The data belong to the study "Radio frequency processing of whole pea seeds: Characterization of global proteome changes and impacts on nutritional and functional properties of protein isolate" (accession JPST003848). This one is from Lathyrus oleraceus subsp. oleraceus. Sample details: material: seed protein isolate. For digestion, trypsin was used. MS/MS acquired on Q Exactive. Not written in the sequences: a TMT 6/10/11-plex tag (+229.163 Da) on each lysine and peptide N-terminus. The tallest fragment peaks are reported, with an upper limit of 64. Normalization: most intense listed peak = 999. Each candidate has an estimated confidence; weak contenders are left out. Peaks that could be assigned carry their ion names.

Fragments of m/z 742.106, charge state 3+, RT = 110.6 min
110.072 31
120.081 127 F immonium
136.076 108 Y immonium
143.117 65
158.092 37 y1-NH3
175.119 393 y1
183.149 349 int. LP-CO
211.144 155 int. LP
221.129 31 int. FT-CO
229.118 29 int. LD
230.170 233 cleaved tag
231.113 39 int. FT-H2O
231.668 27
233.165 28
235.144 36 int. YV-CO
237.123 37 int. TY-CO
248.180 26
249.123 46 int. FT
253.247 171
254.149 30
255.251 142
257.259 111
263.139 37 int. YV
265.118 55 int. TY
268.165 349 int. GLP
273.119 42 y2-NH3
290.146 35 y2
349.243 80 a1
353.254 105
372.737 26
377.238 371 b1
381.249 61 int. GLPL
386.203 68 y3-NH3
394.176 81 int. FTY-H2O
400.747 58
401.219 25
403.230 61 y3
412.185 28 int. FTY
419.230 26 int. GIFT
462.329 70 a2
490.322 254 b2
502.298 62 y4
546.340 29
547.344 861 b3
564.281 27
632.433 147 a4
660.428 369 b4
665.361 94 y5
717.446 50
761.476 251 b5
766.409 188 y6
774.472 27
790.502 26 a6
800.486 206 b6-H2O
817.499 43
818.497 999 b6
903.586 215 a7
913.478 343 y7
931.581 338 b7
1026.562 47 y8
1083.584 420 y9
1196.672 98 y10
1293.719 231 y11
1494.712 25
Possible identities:
- FIGITGLPLGIFTYVLDR - 0.99
Modified residues: only the fixed ones | Chemical formula: C105[13C]4H171N22[15N]O26 | Monoisotopic mass: 2223.2870 Da | Matched intensity: 89% | Bond coverage: 17 of 17 | Source protein: NADP-dependent oxidoreductase domain-containing protein (KIW84_072694, A0A9D4ZWC9) | Residues: 153-170 | Taxon: Pisum sativum | Order not fixed by the main ion series: none